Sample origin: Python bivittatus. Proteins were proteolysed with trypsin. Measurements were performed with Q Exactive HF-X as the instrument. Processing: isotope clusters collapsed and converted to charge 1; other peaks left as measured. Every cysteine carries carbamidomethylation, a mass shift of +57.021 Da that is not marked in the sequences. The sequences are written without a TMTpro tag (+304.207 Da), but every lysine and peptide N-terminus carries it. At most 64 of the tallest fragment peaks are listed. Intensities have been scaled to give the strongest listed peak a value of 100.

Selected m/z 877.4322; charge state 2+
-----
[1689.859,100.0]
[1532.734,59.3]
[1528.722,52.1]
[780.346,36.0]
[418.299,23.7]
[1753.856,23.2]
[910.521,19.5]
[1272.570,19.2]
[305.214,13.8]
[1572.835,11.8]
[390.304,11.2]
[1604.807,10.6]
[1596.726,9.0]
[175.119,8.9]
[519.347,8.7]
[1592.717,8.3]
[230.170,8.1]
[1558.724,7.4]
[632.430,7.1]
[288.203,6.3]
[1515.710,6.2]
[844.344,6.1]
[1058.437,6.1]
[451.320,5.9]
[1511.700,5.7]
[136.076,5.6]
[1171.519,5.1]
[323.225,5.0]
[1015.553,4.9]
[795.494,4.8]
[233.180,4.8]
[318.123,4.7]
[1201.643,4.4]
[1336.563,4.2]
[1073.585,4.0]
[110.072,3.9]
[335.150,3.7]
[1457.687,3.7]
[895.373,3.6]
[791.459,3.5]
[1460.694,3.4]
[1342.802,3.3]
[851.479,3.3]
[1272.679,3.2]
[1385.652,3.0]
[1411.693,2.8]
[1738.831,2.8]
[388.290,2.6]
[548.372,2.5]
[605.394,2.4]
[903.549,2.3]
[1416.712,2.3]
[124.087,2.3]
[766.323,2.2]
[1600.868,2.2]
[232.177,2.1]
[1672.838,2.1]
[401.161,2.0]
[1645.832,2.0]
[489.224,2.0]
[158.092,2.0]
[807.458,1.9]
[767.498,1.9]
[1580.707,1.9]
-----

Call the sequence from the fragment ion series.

The precursor sits at m/z 877.4322 with charge 2+, so the neutral mass is 1752.850 Da.

y series read C-terminus first; origin at water plus a proton (19.018):
y1 175.119: +156.101 = R
y2 335.150: +160.031 = C(+57.02)
y? 844.344: +509.194 = residues left unassigned
y? 1336.563: +492.219 = residues left unassigned
Step from the final y ion to the whole peptide (MH+): 417.29 = L/I with the terminal +304.21

b-ion ladder, read starting at the N-terminus, from a single proton (1.007):
b1 418.299: +417.292 = L/I with the terminal +304.21
b2 519.347: +101.048 = T
b3 632.430: +113.083 = L/I
b4 795.494: +163.064 = Y
b5 910.521: +115.027 = D
b6 1073.585: +163.064 = Y
b7 1201.643: +128.058 = Q
b8 1272.679: +71.036 = A
Step from the last b ion to MH+ less water: 463.17 = residues left unassigned

From b 1272.679, y 335.150 and the neutral mass: 147.04 = M(+15.99)

Calculated mass 1752.850 Da; matched peptide ITLYDYQAM(ox)CR. These steps cannot tell L from I.

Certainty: 99%
Peak annotations: [(136.076, "imm Y"), (158.092, "y1-NH3"), (175.119, "y1"), (305.214, "tag ion"), (318.123, "y2-NH3"), (335.150, "y2"), (390.304, "a1"), (418.299, "b1"), (489.224, "y4-CH4SO"), (519.347, "b2"), (632.430, "b3"), (767.498, "a4"), (780.346, "y6-CH4SO"), (795.494, "b4"), (844.344, "y6"), (895.373, "y7-CH4SO"), (910.521, "b5"), (1058.437, "y8-CH4SO"), (1073.585, "b6"), (1171.519, "y9-CH4SO"), (1201.643, "b7"), (1272.570, "y10-CH4SO"), (1272.679, "b8"), (1336.563, "y10"), (1753.856, "prec")]